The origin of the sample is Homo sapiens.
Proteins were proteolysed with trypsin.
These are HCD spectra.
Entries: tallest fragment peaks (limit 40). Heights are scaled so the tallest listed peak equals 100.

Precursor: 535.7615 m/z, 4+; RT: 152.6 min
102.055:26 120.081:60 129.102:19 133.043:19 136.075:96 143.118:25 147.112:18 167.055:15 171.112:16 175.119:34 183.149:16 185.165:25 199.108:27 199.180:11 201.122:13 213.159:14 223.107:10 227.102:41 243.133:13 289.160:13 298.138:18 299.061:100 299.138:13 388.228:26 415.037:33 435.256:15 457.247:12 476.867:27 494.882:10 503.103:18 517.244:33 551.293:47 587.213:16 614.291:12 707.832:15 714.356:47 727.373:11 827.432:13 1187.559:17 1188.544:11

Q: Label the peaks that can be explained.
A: 175.119 -> y1, 289.160 -> y2, 388.228 -> y3, 551.293 -> y4, 714.356 -> y5, 827.432 -> y6, 1187.559 -> y9, 213.159 -> b2, 517.244 -> b5, 614.291 -> b6, 727.373 -> b7, 185.165 -> a2, 298.138 -> int PEA, 587.213 -> int PEAC[+57.0215]E, 102.055 -> Imm-E, 133.043 -> Imm-C(cam), 136.075 -> Imm-Y

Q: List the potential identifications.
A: IVSGC[+57.0215]PLPEAC[+57.0215]ELYYVNR
Assignment confidence: 99%

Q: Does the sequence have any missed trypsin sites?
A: No missed sites.